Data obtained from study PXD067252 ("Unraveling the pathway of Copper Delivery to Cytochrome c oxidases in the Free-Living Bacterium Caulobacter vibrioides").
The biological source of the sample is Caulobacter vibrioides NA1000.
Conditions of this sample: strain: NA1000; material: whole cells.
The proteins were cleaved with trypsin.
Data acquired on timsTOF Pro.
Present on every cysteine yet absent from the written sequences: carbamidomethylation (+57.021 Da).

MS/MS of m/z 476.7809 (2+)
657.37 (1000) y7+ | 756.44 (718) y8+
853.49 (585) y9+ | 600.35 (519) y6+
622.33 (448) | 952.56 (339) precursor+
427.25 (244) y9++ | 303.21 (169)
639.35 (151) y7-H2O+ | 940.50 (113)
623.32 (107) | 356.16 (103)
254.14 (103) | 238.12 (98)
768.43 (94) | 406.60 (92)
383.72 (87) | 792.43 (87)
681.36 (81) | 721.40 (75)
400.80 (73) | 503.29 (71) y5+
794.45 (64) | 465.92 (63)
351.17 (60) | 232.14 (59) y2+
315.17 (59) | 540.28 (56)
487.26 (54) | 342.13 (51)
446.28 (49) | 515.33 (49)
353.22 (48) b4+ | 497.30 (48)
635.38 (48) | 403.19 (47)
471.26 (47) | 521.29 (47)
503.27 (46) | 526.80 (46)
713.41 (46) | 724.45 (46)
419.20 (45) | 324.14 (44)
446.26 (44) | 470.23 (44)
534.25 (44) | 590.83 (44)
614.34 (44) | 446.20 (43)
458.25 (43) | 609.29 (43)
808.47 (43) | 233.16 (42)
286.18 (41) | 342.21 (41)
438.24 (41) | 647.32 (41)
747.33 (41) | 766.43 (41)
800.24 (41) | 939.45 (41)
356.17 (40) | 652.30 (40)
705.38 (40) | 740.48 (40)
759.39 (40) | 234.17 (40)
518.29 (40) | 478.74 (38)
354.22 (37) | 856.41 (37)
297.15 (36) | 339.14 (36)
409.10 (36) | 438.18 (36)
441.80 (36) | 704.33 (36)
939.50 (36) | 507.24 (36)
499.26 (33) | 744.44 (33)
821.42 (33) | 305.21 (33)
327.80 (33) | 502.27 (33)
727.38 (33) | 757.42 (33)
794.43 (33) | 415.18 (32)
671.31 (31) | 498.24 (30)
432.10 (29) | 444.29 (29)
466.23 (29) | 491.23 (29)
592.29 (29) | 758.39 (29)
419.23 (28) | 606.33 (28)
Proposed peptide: VPVGPGTLGR
ID confidence: high
Could also be: none
PTMs: none; Elemental formula: C42H73N13O12; Precursor error: -3.1 ppm; Cleavages seen: 6 of 9; Precursor neutral mass: 951.547 Da
Apparently also in the isolation window: TANSLFAVGFDKR, 3+, precursor 475.92. Ions: 303.21: y2+ | 622.33: y5+ | 721.40: y6+ | 792.43: y7+ | 939.50: y8+